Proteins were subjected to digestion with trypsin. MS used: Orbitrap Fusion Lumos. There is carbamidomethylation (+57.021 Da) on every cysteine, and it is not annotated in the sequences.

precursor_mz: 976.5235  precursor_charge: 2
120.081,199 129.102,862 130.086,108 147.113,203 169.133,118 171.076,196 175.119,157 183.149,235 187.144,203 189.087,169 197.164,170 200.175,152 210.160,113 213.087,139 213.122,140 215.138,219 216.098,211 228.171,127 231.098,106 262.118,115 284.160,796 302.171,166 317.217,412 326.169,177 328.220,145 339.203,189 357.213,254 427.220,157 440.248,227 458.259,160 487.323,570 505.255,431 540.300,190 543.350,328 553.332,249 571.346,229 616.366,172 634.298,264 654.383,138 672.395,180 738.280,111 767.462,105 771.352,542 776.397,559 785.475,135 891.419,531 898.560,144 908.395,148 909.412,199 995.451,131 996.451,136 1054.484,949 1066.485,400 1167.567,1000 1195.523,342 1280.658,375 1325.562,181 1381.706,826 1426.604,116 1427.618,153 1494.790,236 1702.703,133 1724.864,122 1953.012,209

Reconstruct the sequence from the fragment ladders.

Precursor at m/z 976.5235 and 2+, hence neutral mass 1951.032 Da.

Series: y; read from: C-terminus; start: water plus a proton (19.018):
y1 147.113: +128.095 = K
y3 317.217: +170.104 = maybe A + V, or G + L/I; order not shown
y5 487.323: +170.106 = maybe A + V, or G + L/I; order not shown
y6 616.366: +129.043 = E
y7 776.397: +160.031 = C(+57.02)
y8 891.419: +115.022 = D
y9 1054.484: +163.065 = Y
y10 1167.567: +113.083 = L/I
y11 1280.658: +113.091 = L/I
y12 1381.706: +101.048 = T
y13 1494.790: +113.084 = L/I
y15 1724.864: +230.074 = maybe E + T; order not shown
Beyond the last y ion, up to the whole peptide (MH+): 227.18 = maybe K + V; order not shown

Reading the b ions from the N-terminus, with a proton (1.007) as the start:
b2 228.171: +227.164 = maybe K + V; order not shown
b3 357.213: +129.042 = E
b4 458.259: +101.046 = T
b5 571.346: +113.087 = L/I
b6 672.395: +101.049 = T
b7 785.475: +113.080 = L/I
b8 898.560: +113.085 = L/I

Combined: <227.164>ETLTLLYDCE<170.106><170.104>K. These steps give only the mass of each gap. I and L are not distinguished.

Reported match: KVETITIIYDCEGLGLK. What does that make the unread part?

KV weighs 227.163, for the gap of 227.164.
GL weighs 170.106, for the gap of 170.106.
GL weighs 170.106, for the gap of 170.104.
The whole peptide comes to 1951.034 Da, against 1951.032 measured.

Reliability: 99%
Ion assignments: 129.10 (y1-H2O+), 130.09 (y1-NH3+), 147.11 (y1+), 187.14 (internal-TI-CO), 200.18 (a2+), 210.16 (b2-H2O+), 213.09 (internal-ET-H2O), 215.14 (internal-TI), 228.17 (b2+), 231.10 (internal-ET), 317.22 (y3+), 328.22 (internal-ITI), 339.20 (b3-H2O+), 357.21 (b3+), 440.25 (b4-H2O+), 458.26 (b4+), 487.32 (y5+), 543.35 (a5+), 553.33 (b5-H2O+), 571.35 (b5+), 616.37 (y6+), 654.38 (b6-H2O+), 672.40 (b6+), 767.46 (b7-H2O+), 776.40 (y7+), 785.48 (b7+), 891.42 (y8+), 898.56 (b8+), 1054.48 (y9+), 1167.57 (y10+), 1280.66 (y11+), 1381.71 (y12+), 1494.79 (y13+), 1724.86 (y15+)